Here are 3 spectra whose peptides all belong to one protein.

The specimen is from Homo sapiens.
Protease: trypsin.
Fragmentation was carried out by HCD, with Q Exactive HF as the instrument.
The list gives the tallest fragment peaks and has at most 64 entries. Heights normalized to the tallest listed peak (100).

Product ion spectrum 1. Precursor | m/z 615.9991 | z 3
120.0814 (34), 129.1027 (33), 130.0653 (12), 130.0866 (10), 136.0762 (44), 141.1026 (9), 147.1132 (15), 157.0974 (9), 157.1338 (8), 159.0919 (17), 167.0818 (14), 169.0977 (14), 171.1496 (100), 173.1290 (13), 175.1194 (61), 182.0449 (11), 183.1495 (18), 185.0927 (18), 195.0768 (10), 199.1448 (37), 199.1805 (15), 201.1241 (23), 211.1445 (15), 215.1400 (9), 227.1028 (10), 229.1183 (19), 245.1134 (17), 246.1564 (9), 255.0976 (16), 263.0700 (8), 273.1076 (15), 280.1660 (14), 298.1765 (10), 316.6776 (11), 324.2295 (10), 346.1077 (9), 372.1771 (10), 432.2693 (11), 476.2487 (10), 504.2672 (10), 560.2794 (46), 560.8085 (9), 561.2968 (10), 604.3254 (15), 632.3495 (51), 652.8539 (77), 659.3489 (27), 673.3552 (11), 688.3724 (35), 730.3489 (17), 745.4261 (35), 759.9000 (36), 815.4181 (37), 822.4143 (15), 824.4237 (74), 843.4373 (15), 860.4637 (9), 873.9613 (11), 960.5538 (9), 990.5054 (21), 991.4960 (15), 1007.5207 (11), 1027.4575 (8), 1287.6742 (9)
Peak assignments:
171.15  a2
652.85  y11++
824.42  y14++
175.12  y1
632.35  y5
199.14  b2
815.42  y14-H2O++
759.90  y13++
688.37  y12++
120.08  immonium F
201.12  int SI
990.51  y8-NH3
229.12  int VE
185.09  int PS
245.11  int EE(me)-CO
730.35  y6-NH3
255.10  int EE(me)-H2O
604.33  y10++
273.11  int EE(me)
843.44  y7-NH3
167.08  int PS-H2O
169.10  int AP
280.17  int PSI-H2O
173.13  int SI-CO
316.68  y5++
673.36  int PSIFLD
1007.52  y8
432.27  y3
873.96  y15++
372.18  int VEE(me)
504.27  y8++
298.18  int PSI
141.10  int AP-CO
860.46  y7
560.81  y9++
1287.67  y11-NH3
157.10  int PS-CO
Suggested sequence: VVEE(me)APSIFLDAETRR (prob. 0.90)

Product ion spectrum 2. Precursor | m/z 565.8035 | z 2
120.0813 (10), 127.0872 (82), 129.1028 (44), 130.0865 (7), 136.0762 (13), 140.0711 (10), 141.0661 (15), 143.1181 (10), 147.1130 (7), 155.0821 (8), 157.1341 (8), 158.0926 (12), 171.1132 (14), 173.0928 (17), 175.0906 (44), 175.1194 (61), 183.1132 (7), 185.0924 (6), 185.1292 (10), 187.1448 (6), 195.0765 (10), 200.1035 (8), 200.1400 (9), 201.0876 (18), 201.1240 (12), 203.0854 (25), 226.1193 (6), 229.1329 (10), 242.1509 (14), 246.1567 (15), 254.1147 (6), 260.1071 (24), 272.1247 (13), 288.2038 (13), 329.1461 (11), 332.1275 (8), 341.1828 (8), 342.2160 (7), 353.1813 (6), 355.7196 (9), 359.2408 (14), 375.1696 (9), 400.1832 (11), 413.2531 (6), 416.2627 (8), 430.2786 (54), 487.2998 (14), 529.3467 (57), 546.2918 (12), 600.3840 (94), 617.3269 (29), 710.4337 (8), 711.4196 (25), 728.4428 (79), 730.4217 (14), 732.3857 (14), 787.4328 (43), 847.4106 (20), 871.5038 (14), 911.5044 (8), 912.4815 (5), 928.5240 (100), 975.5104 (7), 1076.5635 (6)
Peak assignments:
928.52  y9
600.38  y6
728.44  y7
175.12  y1
529.35  y5
430.28  y4
175.09  a2
203.09  b2
711.42  y7-NH3
260.11  b3
201.09  int GE(me)
173.09  int GE(me)-CO
246.16  y2
871.50  y8
171.11  int AV
242.15  int AVA
359.24  y3
272.12  int E(me)Q
158.09  y1-NH3
329.15  int GE(me)Q
400.18  int GE(me)QA
229.13  y2-NH3
185.13  int AL
143.12  int AV-CO
911.50  y9-NH3
157.13  int AL-CO
332.13  int MGE(me)
200.10  int QA
342.22  y3-NH3
413.25  y4-NH3
254.11  int E(me)Q-H2O
Suggested sequence: AMGE(me)QAVALAR (prob. 0.90)

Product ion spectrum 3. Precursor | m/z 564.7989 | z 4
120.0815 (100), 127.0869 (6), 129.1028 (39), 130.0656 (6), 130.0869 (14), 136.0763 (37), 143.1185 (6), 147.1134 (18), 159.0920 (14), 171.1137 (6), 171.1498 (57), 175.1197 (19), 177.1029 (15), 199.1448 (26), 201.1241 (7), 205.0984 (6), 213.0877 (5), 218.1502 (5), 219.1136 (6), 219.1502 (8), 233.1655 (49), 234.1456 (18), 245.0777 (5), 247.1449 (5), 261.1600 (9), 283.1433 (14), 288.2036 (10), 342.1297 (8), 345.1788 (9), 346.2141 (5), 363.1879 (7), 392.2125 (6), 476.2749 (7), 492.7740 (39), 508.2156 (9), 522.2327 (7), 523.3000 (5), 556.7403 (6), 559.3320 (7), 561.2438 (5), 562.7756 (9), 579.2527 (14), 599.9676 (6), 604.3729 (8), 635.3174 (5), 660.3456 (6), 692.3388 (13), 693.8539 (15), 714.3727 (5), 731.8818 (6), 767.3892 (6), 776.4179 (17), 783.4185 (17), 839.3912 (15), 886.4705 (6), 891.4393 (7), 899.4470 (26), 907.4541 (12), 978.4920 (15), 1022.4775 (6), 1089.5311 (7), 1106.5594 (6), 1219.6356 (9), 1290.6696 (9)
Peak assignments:
120.08  immonium F
171.15  a2
233.17  int FI-CO
129.10  y1-H2O
199.14  b2
899.45  y17++
147.11  y1
234.15  y2
776.42  y7
978.49  y9
130.09  y1-NH3
907.45  y8
345.18  y3-H2O
261.16  int FI
1219.64  y11
1290.67  y12
604.37  y5
219.15  int VF-CO
363.19  y3
476.27  y4
522.23  int PDTHA
1089.53  y10-NH3
143.12  int IG-CO
731.88  b14-H2O++
599.97  y17+++
171.11  int IG
1106.56  y10
714.37  y13++
346.21  b3
213.09  int PD
247.14  int VF
635.32  int PDTHAI
Suggested sequence: VVFIGPDTHAIQAMGDKIESK (prob. 0.99)

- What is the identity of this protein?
  Propionyl-CoA carboxylase alpha chain, mitochondrial (PCCA, P05165).

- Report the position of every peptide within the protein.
  VVFIGPDTHAIQAMGDKIESK (161-181), VVEEAPSIFLDAETRR (299-314), AMGEQAVALAR (315-325).

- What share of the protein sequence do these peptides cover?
  They cover 7% of the protein, 48 of its 728 residues.